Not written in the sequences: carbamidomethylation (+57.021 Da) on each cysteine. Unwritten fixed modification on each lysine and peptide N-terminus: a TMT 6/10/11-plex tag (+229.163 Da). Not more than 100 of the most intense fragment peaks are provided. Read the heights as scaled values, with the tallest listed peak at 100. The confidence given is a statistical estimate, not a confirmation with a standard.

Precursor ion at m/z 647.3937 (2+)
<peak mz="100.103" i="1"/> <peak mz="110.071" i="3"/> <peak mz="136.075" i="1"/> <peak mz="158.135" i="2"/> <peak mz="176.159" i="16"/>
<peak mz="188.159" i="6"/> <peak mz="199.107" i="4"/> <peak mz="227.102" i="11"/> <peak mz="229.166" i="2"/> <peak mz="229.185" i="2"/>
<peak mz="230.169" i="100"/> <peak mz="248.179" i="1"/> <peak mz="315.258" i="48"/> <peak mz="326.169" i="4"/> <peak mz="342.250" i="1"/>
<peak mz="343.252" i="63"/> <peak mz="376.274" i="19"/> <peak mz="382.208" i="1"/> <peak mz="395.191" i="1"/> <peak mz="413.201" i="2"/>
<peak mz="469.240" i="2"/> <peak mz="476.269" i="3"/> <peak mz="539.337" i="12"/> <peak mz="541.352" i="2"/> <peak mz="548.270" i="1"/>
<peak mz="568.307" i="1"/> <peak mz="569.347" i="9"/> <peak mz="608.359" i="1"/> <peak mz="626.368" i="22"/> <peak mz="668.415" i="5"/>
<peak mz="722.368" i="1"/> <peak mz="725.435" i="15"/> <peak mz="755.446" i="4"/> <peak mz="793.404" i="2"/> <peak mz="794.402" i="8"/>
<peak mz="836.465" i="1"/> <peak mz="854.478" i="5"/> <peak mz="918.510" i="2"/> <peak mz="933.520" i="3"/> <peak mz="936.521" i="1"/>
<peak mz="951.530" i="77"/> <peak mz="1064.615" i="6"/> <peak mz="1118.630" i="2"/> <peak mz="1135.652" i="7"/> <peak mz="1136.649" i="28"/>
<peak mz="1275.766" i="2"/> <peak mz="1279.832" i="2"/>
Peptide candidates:
* LPEVSYK (prob. 0.99)
Mods: only the fixed ones | Precursor mass error: -1.3 ppm | Matched intensity: 80% | Bond coverage: 6 of 6
Peak labels: [(136.075, "immonium Y"), (199.107, "internal PE-CO"), (227.102, "internal PE"), (230.169, "tag ion"), (315.258, "a1"), (326.169, "internal PEV"), (343.252, "b1"), (376.274, "y1"), (413.201, "internal PEVS"), (476.269, "y6²⁺"), (539.337, "y2"), (541.352, "a3"), (569.347, "b3"), (608.359, "y3-H2O"), (626.368, "y3"), (668.415, "b4"), (725.435, "y4"), (755.446, "b5"), (836.465, "y5-H2O"), (854.478, "y5"), (918.510, "b6"), (933.520, "y6-H2O"), (951.530, "y6")]

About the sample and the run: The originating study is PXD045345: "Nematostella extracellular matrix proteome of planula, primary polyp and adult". The origin of the sample is Nematostella vectensis. The sample: material: decellularized mesoglea (extracellular matrix). Proteins were digested with trypsin. Analysis was carried out on Q Exactive.